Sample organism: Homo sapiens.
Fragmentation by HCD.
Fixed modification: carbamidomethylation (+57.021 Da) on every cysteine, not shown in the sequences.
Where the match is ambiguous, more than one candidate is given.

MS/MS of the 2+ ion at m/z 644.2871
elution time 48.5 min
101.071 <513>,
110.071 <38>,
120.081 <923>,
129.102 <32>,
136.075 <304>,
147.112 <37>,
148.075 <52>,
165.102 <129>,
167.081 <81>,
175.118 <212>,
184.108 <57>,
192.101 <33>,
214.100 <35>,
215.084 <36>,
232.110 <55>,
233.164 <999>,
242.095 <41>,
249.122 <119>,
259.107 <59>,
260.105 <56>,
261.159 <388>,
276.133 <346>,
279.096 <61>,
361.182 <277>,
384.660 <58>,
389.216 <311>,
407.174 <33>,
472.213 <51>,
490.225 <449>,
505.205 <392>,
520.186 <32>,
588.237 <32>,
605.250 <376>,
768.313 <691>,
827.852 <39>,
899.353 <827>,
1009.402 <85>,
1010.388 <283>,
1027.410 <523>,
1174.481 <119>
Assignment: IFQMYDEGER
Conf.: 99%
Modifications: none; Formula: C56H82N14O19S; Monoisotopic mass: 1286.5601 Da; Matched intensity: 91%; Backbone bonds with an ion: 8 of 9; Measured neutral mass: 1286.560 Da
Fragment assignments:
101.071 <513> (immonium Q),
110.071 <38> (unassigned),
120.081 <923> (immonium F),
129.102 <32> (unassigned),
136.075 <304> (immonium Y),
147.112 <37> (unassigned),
148.075 <52> (unassigned),
165.102 <129> (unassigned),
167.081 <81> (unassigned),
175.118 <212> (y1+),
184.108 <57> (unassigned),
192.101 <33> (unassigned),
214.100 <35> (unassigned),
215.084 <36> (unassigned),
232.110 <55> (internal QM-CO),
233.164 <999> (a2+),
242.095 <41> (unassigned),
249.122 <119> (unassigned),
259.107 <59> (unassigned),
260.105 <56> (internal QM),
261.159 <388> (b2+),
276.133 <346> (internal FQ),
279.096 <61> (internal YD),
361.182 <277> (y3+),
384.660 <58> (y6++),
389.216 <311> (b3+),
407.174 <33> (internal FQM),
472.213 <51> (y4-H2O+),
490.225 <449> (y4+),
505.205 <392> (y8-H2O++),
520.186 <32> (unassigned),
588.237 <32> (unassigned),
605.250 <376> (y5+),
768.313 <691> (y6+),
827.852 <39> (unassigned),
899.353 <827> (y7+),
1009.402 <85> (y8-H2O+),
1010.388 <283> (y8-NH3+),
1027.410 <523> (y8+),
1174.481 <119> (y9+)